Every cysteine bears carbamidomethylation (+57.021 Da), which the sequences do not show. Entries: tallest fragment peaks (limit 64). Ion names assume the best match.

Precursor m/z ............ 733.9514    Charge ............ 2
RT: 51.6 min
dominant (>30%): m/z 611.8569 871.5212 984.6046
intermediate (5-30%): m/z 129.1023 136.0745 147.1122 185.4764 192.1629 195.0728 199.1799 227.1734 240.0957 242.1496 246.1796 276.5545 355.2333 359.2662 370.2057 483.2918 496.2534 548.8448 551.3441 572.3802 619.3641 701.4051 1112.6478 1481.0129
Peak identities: 147.1122 = y1+ +K, 246.1796 = y2+ +V, 359.2662 = y3+ +I, 572.3802 = y5+ +NV, 871.5212 = y8+ +GLE, 984.6046 = y9+ +I, 1112.6478 = y10+ +Q, 227.1734 = b2+ +LL, 355.2333 = b3+ +Q, 483.2918 = b4+ +Q, 129.1023 = y1-H2O+, 611.8569 = y11-H2O++, 199.1799 = a2+, 242.1496 = int LQ, 370.2057 = int LQQ
Best match: LLQQIGLENVIVK
Posterior probability: 0.99
Formula: C67H119N17O19 | Calculated mass: 1465.8868 Da | Cleavages seen: 8 of 12 | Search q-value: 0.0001 | Protein match: Nucleotide PPase (dod-18, Q18851) | Protein positions: 18-30 | Stretches of unproven order: G6-E8, N9-V10

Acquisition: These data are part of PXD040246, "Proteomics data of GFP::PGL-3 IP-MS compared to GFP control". Sampled organism(s): Caenorhabditis elegans. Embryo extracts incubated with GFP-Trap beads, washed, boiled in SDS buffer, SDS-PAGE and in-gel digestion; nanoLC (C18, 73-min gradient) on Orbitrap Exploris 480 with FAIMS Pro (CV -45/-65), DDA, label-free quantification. Sample details: material: embryos; treatment: heat stress (26 °C); extract: GFP-Trap immunoprecipitation. The enzyme used for digestion was trypsin. Recorded with HCD fragmentation (instrument: Orbitrap Exploris 480).